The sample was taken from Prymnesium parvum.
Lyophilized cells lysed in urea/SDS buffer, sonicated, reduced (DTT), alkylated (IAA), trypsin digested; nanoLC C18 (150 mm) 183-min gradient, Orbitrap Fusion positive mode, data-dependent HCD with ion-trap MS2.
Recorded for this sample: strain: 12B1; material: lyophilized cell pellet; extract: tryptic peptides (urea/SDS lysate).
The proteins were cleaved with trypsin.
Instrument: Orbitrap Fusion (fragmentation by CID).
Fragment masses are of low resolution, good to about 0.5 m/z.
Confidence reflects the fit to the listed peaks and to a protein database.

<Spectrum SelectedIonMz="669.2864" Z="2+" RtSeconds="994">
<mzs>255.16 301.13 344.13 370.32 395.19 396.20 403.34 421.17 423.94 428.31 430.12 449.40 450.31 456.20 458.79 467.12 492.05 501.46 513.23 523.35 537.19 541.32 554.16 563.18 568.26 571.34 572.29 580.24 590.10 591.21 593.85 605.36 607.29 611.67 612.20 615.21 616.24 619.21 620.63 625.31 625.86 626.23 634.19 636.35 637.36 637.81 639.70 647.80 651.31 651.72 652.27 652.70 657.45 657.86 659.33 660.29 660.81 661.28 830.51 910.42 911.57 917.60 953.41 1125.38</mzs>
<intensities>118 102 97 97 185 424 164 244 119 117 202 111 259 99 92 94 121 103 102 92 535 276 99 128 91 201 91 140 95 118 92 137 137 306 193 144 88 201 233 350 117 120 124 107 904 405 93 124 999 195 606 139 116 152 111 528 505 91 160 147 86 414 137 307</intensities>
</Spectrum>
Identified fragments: 660.29 is parent-18^2 | 917.60 is y8 | 611.67 is y11^2 | 421.17 is b4 | 403.34 is b4-18 | 830.51 is y7 | 580.24 is y5
Proposed sequence: DSSMSSYM(ox)ASKK, probability 0.90
Calculated monoisotopic mass: 1336.5639 Da
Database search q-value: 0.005
Measured neutral mass: 1336.558 Da